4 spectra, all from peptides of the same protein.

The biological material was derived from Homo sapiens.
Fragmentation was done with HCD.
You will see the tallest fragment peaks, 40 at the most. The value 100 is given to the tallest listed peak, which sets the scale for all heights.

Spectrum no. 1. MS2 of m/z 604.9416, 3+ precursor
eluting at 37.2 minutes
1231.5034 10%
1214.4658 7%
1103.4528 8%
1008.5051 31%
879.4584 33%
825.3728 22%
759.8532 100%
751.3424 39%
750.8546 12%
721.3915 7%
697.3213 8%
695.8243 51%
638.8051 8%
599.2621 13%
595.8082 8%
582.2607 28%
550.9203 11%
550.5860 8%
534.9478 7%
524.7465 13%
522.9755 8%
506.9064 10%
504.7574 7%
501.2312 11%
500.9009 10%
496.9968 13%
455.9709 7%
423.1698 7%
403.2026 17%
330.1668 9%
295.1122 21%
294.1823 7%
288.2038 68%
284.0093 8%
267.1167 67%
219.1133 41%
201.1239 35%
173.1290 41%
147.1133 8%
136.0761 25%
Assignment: YMQNIDQDMRDDIR
Confidence: confident
Peak annotations: imm Y at 136.0761 | a(2) at 267.1167 | y(2) at 288.2038 | b(2) at 295.1122 | y(6)^2+ at 403.2026 | b(3) at 423.1698 | y(4)-NH3 at 501.2312 | y(12)^3+ at 506.9064 | y(8)^2+ at 524.7465 | y(13)^3+ at 550.5860 | y(13)^3+ isotope at 550.9203 | y(9)^2+ at 582.2607 | precursor-NH3^3+ at 599.2621 | y(10)^2+ at 638.8051 | y(11)^2+ at 695.8243 | y(12)-H2O^2+ at 750.8546 | y(12)-NH3^2+ at 751.3424 | y(12)^2+ at 759.8532 | y(13)^2+ at 825.3728

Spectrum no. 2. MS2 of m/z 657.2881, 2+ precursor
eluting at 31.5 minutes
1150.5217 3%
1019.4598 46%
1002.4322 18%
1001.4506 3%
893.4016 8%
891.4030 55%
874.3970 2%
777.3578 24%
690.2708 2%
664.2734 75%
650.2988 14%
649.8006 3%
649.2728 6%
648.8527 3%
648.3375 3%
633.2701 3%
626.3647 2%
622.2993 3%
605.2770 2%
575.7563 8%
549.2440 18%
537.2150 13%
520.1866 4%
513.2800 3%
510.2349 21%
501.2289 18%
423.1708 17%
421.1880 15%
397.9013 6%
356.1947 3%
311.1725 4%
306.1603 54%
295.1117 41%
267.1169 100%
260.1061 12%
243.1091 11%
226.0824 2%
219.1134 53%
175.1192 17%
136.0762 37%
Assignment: YMQNIDQDMR
Confidence: confident
Peak annotations: imm Y at 136.0762 | y(1) at 175.1192 | int QN at 243.1091 | int MQ at 260.1061 | a(2) at 267.1169 | b(2) at 295.1117 | y(2) at 306.1603 | int QNI at 356.1947 | y(3) at 421.1880 | b(3) at 423.1708 | y(8)-H2O^2+ at 501.2289 | y(8)^2+ at 510.2349 | b(4)-NH3 at 520.1866 | b(4) at 537.2150 | y(4) at 549.2440 | y(9)^2+ at 575.7563 | a(5) at 622.2993 | b(5)-NH3 at 633.2701 | b(5) at 650.2988 | y(5) at 664.2734 | y(6) at 777.3578 | y(7) at 891.4030 | y(8)-H2O at 1001.4506 | y(8)-NH3 at 1002.4322 | y(8) at 1019.4598

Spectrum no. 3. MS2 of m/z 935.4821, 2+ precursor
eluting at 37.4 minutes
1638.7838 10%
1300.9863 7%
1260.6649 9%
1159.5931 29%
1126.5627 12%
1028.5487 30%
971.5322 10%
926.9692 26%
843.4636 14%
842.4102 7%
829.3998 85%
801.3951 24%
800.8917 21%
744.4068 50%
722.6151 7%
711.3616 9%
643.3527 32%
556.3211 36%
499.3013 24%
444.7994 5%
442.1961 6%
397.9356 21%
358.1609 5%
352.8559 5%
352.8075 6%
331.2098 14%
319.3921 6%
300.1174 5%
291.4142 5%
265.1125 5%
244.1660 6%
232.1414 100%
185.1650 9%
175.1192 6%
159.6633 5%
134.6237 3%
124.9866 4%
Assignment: VLGPSEQMGQVTSGPAVGR
Confidence: confident
Peak annotations: y(1) at 175.1192 | a(2) at 185.1650 | y(2) at 232.1414 | y(3) at 331.2098 | int PSEQ at 442.1961 | y(5) at 499.3013 | y(6) at 556.3211 | y(7) at 643.3527 | b(7) at 711.3616 | y(8) at 744.4068 | y(16)^2+ at 800.8917 | y(16)^2+ isotope at 801.3951 | y(17)^2+ at 829.3998 | b(8) at 842.4102 | y(9) at 843.4636 | precursor-NH3^2+ at 926.9692 | y(10) at 971.5322 | y(11) at 1028.5487 | b(11) at 1126.5627 | y(12) at 1159.5931

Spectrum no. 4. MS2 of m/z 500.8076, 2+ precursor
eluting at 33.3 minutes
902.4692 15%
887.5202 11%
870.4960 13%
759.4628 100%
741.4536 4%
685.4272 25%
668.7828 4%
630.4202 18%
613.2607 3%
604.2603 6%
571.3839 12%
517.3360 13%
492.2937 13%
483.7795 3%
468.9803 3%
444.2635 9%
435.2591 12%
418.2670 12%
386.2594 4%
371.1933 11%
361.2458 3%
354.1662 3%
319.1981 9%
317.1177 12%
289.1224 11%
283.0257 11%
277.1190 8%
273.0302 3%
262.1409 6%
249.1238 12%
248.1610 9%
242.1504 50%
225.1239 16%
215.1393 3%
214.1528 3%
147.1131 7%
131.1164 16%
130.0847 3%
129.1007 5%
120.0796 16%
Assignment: LQELVVATK
Confidence: confident
Peak annotations: y(1)-NH3 at 130.0847 | y(1) at 147.1131 | a(2) at 214.1528 | b(2)-NH3 at 225.1239 | b(2) at 242.1504 | y(2) at 248.1610 | y(3) at 319.1981 | b(3)-NH3 at 354.1662 | b(3) at 371.1933 | y(4) at 418.2670 | y(8)-H2O^2+ at 435.2591 | y(8)^2+ at 444.2635 | precursor-NH3^2+ at 492.2937 | y(5) at 517.3360 | y(6) at 630.4202 | y(7)-H2O at 741.4536 | y(7) at 759.4628 | y(8)-NH3 at 870.4960 | y(8) at 887.5202

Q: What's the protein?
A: Coiled-coil domain-containing protein 40 (CCDC40, Q4G0X9).

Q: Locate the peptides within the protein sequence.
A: VLGPSEQMGQVTSGPAVGR (165-183), LQELVVATK (310-318), YMQNIDQDMR (403-412), YMQNIDQDMRDDIR (403-416).

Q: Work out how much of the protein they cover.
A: 42 of 1142 amino acid residues (4%).